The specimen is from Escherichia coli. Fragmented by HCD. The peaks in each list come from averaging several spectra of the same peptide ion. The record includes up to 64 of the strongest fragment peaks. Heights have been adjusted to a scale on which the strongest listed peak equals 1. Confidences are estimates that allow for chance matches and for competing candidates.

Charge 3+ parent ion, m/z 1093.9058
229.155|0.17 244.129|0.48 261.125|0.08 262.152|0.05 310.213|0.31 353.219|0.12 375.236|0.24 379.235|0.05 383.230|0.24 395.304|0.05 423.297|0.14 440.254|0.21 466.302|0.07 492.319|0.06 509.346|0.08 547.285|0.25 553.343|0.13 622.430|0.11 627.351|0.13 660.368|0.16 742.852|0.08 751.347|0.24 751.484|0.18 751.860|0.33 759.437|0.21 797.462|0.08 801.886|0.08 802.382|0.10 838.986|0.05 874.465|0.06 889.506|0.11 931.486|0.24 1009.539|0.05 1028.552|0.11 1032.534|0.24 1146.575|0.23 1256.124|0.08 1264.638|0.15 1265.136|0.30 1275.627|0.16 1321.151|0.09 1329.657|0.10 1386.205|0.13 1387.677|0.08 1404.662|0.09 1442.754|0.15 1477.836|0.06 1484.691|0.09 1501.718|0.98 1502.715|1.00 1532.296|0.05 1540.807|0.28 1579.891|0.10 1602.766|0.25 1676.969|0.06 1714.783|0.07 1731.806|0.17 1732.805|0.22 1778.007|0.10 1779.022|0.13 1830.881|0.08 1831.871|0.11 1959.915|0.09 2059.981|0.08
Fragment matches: 262.152 (y2 +SR), 375.236 (y3 +L), 547.285 (y5 +GD), 660.368 (y6 +I), 759.437 (y7 +V), 874.465 (y8 +D), 931.486 (y9 +G), 1032.534 (y10 +T), 1502.715 (y14), 751.860 (y14²⁺), 802.382 (y15²⁺ +T), 1732.805 (y16 +E), 1831.871 (y17 +V), 2059.981 (y19 +VE), 1265.136 (y23²⁺), 1329.657 (y24²⁺ +E), 1386.205 (y25²⁺ +L), 1442.754 (y26²⁺ +L), 1540.807 (y28²⁺ +PV), 509.346 (b5), 622.430 (b6 +L), 751.484 (b7 +E), 1676.969 (b15), 838.986 (b15²⁺), 1778.007 (b16 +T), 889.506 (b16²⁺), 1484.691 (y14-H2O), 742.852 (y14-H2O²⁺), 1714.783 (y16-H2O), 1256.124 (y23-H2O²⁺), 1321.151 (y24-NH3²⁺), 1532.296 (y28-NH3²⁺), 379.235 (b4-NH3), 492.319 (b5-NH3), 310.213 (int(PVL)), 423.297 (int(PVLL)), 1779.022 (b16 isotope)
First choice: AKPVLLEPIMKVEVETPEEN(+0.98)TGDVIGDLSR
How sure: almost certain
Modified residues: deamidation on N20 | Intensity explained: 57% | Source protein: Elongation factor G (fusA, P0A6M8) | Residues: 608-637 | Order taken from the database: A1-K2, P3-V4, P8-K11, V12-E13, P17-N20, G26-D27, S29-R30